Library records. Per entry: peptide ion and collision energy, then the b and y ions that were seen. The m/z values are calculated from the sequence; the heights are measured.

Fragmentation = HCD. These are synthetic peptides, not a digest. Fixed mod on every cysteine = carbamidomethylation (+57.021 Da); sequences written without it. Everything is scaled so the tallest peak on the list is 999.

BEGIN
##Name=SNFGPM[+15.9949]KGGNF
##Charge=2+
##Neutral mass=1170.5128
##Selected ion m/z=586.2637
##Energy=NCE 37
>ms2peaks
166.086=240 <y1>,202.082=999 <b2>,280.129=30 <y2>,349.151=90 <b3>,383.681=120 <y7^2>,389.681=40 <b7^2>,
406.172=30 <b4>,412.192=60 <y8^2>,485.726=30 <y9^2>,522.267=290 <y5>,669.302=60 <y6>,766.355=230 <y7>,
778.355=30 <b7>,823.377=240 <y8>,892.398=20 <b9>,970.445=50 <y9>
END

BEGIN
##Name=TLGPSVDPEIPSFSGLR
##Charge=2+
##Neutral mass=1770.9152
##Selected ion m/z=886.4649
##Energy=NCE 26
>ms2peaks
175.119=20 <y1>,215.139=40 <b2>,272.160=30 <b3>,345.224=10 <y3>,432.257=30 <y4>,551.798=40 <y10^2>,
555.314=80 <b6>,609.312=10 <y11^2>,666.357=20 <y6>,670.341=180 <b7>,750.888=300 <y14^2>,763.410=649 <y7>,
767.393=10 <b8>,779.399=529 <y15^2>,835.941=20 <y16^2>,876.494=80 <y8>,896.436=20 <b9>,1005.536=30 <y9>,
1009.520=100 <b10>,1102.589=999 <y10>,1217.616=549 <y11>,1316.684=80 <y12>,1403.717=40 <y13>,1500.769=20 <y14>,
1557.791=50 <y15>
END

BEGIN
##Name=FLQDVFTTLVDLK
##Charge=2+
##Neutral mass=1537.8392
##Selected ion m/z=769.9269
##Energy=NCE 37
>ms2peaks
147.113=310 <y1>,260.197=889 <y2>,261.160=609 <b2>,375.224=779 <y3>,389.218=180 <b3>,474.292=500 <y4>,
504.245=370 <b4>,587.376=390 <y5>,603.314=50 <b5>,688.424=509 <y6>,789.472=679 <y7>,936.540=999 <y8>,
1035.609=290 <y9>,1150.635=420 <y10>,1278.694=190 <y11>
END

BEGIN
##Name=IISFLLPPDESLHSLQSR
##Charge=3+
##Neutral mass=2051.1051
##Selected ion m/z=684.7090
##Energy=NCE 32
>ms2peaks
175.119=30 <y1>,227.175=100 <b2>,314.207=30 <b3>,461.276=80 <b4>,574.360=40 <b5>,586.289=20 <y10^2>,
590.326=30 <y5>,634.815=160 <y11^2>,683.341=999 <y12^2>,727.385=50 <y6>,739.884=70 <y13^2>,840.469=10 <y7>,
927.501=30 <y8>,1056.543=20 <y9>,1171.570=20 <y10>,1268.623=90 <y11>,1365.676=130 <y12>
END

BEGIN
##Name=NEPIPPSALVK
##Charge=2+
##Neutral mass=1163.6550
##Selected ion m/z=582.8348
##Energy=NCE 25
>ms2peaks
244.093=340 <b2>,341.146=90 <b3>,356.224=480 <y7^2>,454.230=80 <b4>,461.292=679 <y9^2>,525.813=10 <y10^2>,
614.387=30 <y6>,711.440=999 <y7>,824.524=50 <y8>,921.577=749 <y9>
END

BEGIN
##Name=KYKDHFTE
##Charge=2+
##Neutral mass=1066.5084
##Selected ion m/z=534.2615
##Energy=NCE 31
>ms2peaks
148.060=357 <y1>,249.108=999 <y2>,292.166=271 <b2>,410.211=328 <b6^2>,420.261=128 <b3>,460.735=500 <b7^2>,
533.235=228 <y4>,535.287=157 <b4>,648.262=200 <y5>,672.346=228 <b5>,776.357=613 <y6>,819.415=528 <b6>,
939.421=870 <y7>
END